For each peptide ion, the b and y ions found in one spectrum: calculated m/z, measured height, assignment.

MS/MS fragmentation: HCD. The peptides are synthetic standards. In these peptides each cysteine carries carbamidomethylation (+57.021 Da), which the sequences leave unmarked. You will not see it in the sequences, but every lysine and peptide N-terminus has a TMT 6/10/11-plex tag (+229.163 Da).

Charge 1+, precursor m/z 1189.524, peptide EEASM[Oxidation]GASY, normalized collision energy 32
[
[269.1132:4.0] (y2)
[359.2128:41.0] (b1)
[488.2554:92.0] (b2)
[559.2925:88.0] (b3)
[646.3245:100.0] (b4)
[793.3599:19.0] (b5)
[850.3814:24.0] (b6)
[921.4185:32.0] (b7)
[1008.4506:22.0] (b8)
]

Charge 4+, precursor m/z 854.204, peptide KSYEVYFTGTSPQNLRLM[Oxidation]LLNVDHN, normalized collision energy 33
[
[133.0608:4.2] (y1)
[270.1197:62.5] (y2)
[337.7337:8.3] (b2^2)
[385.1466:33.3] (y3)
[419.2654:12.5] (b3^2)
[483.7867:83.3] (b4^2)
[484.2150:8.3] (y4)
[533.3209:70.8] (b5^2)
[598.2579:12.5] (y5)
[614.8525:100.0] (b6^2)
[688.3867:83.3] (b7^2)
[711.3420:8.3] (y6)
[738.9106:45.8] (b8^2)
[767.4213:29.2] (b9^2)
[815.1177:8.3] (b17^3)
[817.9451:29.2] (b10^2)
[846.9462:8.3] (y14^2)
[861.4612:16.7] (b11^2)
[864.1295:12.5] (b18^3)
[901.8242:12.5] (b19^3)
[939.5189:8.3] (b20^3)
[966.5660:12.5] (b4)
[969.4967:12.5] (y17^2)
[977.5332:16.7] (b21^3)
[1020.0206:12.5] (y18^2)
[1048.8983:25.0] (b23^3)
[1087.5803:12.5] (b15^2)
[1228.6978:8.3] (b6)
[1295.6907:8.3] (b18^2)
[1375.7662:8.3] (b7)
]

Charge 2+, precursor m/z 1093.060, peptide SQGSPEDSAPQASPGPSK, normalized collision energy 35
[
[317.2022:8.0] (b1)
[376.2757:11.0] (y1)
[445.2608:11.0] (b2)
[463.3078:1.0] (y2)
[502.2823:9.0] (b3)
[549.3113:2.0] (y9^2)
[560.3605:17.0] (y3)
[589.3143:29.0] (b4)
[617.3820:9.0] (y4)
[714.4348:100.0] (y5)
[801.4668:29.0] (y6)
[815.4097:8.0] (b6)
[872.5039:14.0] (y7)
[930.4366:44.0] (b7)
[1000.5625:2.0] (y8)
[1017.4686:19.0] (b8)
[1088.5057:40.0] (b9)
[1097.6152:42.0] (y9)
[1168.6523:6.0] (y10)
[1185.5585:2.0] (b10)
[1255.6843:16.0] (y11)
[1313.6171:10.0] (b11)
[1370.7113:4.0] (y12)
[1384.6542:14.0] (b12)
[1471.6863:18.0] (b13)
[1596.8066:8.0] (y14)
[1625.7605:2.0] (b15)
[1740.8602:2.0] (y16)
]

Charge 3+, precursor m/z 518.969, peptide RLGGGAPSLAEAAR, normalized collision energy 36
[
[175.1190:68.0] (y1)
[193.6393:9.0] (b1^2)
[246.1561:6.0] (y2)
[250.1813:1.0] (b2^2)
[278.6920:3.0] (b3^2)
[307.2028:3.0] (b4^2)
[315.6821:2.0] (y6^2)
[317.1932:57.0] (y3)
[335.7135:16.0] (b5^2)
[371.2321:30.0] (b6^2)
[386.2713:3.0] (b1)
[407.7245:42.0] (y8^2)
[419.7585:24.0] (b7^2)
[446.2358:37.0] (y4)
[463.2745:62.0] (b8^2)
[517.2729:100.0] (y5)
[519.8165:68.0] (b9^2)
[555.3351:57.0] (b10^2)
[613.3983:2.0] (b4)
[619.8564:65.0] (b11^2)
[630.3569:41.0] (y6)
[655.3749:24.0] (b12^2)
[670.4198:10.0] (b5)
[690.8935:7.0] (b13^2)
[717.3890:60.0] (y7)
[741.4569:25.0] (b6)
[814.4418:38.0] (y8)
[885.4789:2.0] (y9)
[925.5417:8.0] (b8)
[942.5003:2.0] (y10)
[1038.6257:2.0] (b9)
[1056.5432:2.0] (y12)
[1109.6628:1.0] (b10)
[1169.6273:1.0] (y13)
]

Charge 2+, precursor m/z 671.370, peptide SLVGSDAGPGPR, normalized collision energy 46
[
[175.1190:16.0] (y1)
[272.1717:11.0] (y2)
[317.2022:72.0] (b1)
[329.1932:3.0] (y3)
[426.2459:17.0] (y4)
[430.2863:49.0] (b2)
[483.2674:13.0] (y5)
[529.3547:26.0] (b3)
[554.3045:100.0] (y6)
[586.3762:14.0] (b4)
[669.3315:4.0] (y7)
[673.4082:6.0] (b5)
[756.3635:2.0] (y8)
[788.4351:51.0] (b6)
[813.3849:11.0] (y9)
[859.4723:9.0] (b7)
[912.4534:7.0] (y10)
[916.4937:14.0] (b8)
[1025.5375:4.0] (y11)
]

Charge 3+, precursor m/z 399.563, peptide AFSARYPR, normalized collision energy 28
[
[136.5895:3.0] (y2^2)
[175.1190:53.0] (y1)
[218.1212:11.0] (y3^2)
[272.1717:50.0] (y2)
[296.1717:4.0] (y4^2)
[301.2073:25.0] (b1)
[331.6903:15.0] (y5^2)
[375.2063:7.0] (y6^2)
[381.7266:100.0] (b5^2)
[435.2350:73.0] (y3)
[448.2757:56.0] (b2)
[448.7405:20.0] (y7^2)
[463.2583:51.0] (b6^2)
[511.7847:23.0] (b7^2)
[535.3077:64.0] (b3)
[591.3362:4.0] (y4)
[606.3448:18.0] (b4)
]

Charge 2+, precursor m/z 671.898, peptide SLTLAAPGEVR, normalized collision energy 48
[
[175.1190:100.0] (y1)
[274.1874:97.0] (y2)
[317.2022:75.0] (b1)
[403.2299:2.0] (y3)
[430.2863:32.0] (b2)
[460.2514:2.0] (y4)
[531.3340:54.0] (b3)
[557.3042:17.0] (y5)
[628.3413:6.0] (y6)
[644.4180:37.0] (b4)
[699.3784:7.0] (y7)
[715.4551:32.0] (b5)
[786.4922:11.0] (b6)
[812.4625:5.0] (y8)
[913.5101:5.0] (y9)
[1026.5942:3.0] (y10)
[1168.6775:2.0] (b10)
]

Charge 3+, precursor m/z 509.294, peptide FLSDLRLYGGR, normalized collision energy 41
[
[175.1190:11.0] (y1)
[232.1404:1.0] (y2)
[289.1619:9.0] (y3)
[361.2088:5.0] (y6^2)
[377.2386:17.0] (b1)
[417.7509:100.0] (y7^2)
[452.2252:19.0] (y4)
[481.2870:5.0] (b6^2)
[490.3227:11.0] (b2)
[565.3093:29.0] (y5)
[577.3547:8.0] (b3)
[676.3822:3.0] (b10^2)
[692.3817:47.0] (b4)
[805.4657:2.0] (b5)
]

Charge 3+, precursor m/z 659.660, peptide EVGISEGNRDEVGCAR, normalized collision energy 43
[
[175.1190:93.0] (y1)
[246.1561:15.0] (y2)
[359.2128:70.0] (b1)
[406.1867:7.0] (y3)
[458.2812:34.0] (b2)
[463.2082:48.0] (y4)
[481.7273:4.0] (y8^2)
[515.3027:100.0] (b3)
[538.7487:4.0] (y9^2)
[562.2766:51.0] (y5)
[567.2595:39.0] (y10^2)
[586.3171:6.0] (b9^2)
[628.3867:46.0] (b4)
[631.7808:3.0] (y11^2)
[643.8306:17.0] (b10^2)
[675.2968:6.0] (y12^2)
[691.3192:50.0] (y6)
[708.3519:29.0] (b11^2)
[715.4188:23.0] (b5)
[731.8388:2.0] (y13^2)
[757.8860:4.0] (b12^2)
[760.3495:14.0] (y14^2)
[786.3968:14.0] (b13^2)
[806.3461:32.0] (y7)
[809.8837:14.0] (y15^2)
[844.4614:12.0] (b6)
[866.4121:4.0] (b14^2)
[901.9307:6.0] (b15^2)
[1015.5258:5.0] (b8)
]